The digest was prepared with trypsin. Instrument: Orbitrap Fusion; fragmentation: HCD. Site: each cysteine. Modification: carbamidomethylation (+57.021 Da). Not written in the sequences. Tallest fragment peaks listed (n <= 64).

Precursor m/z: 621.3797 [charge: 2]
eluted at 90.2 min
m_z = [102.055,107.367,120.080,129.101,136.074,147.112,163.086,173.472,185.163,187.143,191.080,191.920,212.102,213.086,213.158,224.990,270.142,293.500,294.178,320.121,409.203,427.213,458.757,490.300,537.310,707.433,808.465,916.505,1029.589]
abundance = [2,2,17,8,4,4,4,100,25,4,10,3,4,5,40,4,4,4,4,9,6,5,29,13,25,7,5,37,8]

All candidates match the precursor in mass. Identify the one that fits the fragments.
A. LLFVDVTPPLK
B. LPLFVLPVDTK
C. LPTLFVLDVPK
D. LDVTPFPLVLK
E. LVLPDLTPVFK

(E)
Count of matched b and y ions: 1 for A, 1 for B, 1 for C, 1 for D and 7 for E.

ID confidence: near certain
What each peak is: 120.080 imm F; 129.101 y(1)-H2O; 147.112 y(1); 185.163 a(2); 213.086 PD internal; 213.158 b(2); 294.178 y(2); 427.213 PDLT internal; 458.757 y(8)^2; 490.300 y(4); 916.505 y(8); 1029.589 y(9)